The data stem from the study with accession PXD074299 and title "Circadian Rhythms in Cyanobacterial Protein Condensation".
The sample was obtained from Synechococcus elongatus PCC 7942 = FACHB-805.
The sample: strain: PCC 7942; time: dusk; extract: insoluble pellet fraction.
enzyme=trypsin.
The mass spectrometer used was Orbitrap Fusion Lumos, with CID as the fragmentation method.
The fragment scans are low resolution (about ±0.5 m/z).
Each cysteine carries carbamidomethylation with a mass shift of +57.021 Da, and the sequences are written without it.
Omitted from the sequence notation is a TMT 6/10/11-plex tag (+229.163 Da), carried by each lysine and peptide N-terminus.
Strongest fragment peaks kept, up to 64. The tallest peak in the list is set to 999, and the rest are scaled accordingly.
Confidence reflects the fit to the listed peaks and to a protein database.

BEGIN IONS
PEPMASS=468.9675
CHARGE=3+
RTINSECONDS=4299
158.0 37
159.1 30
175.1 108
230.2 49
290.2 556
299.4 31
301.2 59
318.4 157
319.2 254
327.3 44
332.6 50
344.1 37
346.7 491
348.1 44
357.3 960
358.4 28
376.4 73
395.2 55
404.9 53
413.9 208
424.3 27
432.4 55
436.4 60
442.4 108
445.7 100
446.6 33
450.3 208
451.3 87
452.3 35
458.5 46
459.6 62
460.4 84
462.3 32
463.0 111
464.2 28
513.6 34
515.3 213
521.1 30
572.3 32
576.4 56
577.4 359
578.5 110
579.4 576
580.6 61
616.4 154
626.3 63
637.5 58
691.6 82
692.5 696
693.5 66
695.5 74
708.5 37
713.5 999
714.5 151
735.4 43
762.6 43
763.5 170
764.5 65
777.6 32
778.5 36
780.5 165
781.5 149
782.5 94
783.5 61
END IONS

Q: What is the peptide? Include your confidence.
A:
#1 IVHLPTGLAVR: 99%

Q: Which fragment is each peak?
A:
- y1, 175.1
- y4, 458.5
- y5, 515.3
- y6, 616.4
- y7, 713.5
- y7^2, 357.3
- y8^2, 413.9
- b2, 442.4
- b3, 579.4
- b3^2, 290.2
- b4, 692.5
- b4^2, 346.7
- b6^2, 445.7
- b2-H2O, 424.3
- parent-H2O^3, 463.0
- b3+i, 580.6
- b4+i, 693.5
- y7+i, 714.5

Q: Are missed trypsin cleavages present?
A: It has none.

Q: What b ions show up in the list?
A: b2, b3, b4 and b6.

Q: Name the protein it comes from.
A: Peptide chain release factor 2 (prfB, Q31R83), residues 193 to 203; it is shared, with other genes numbering 1.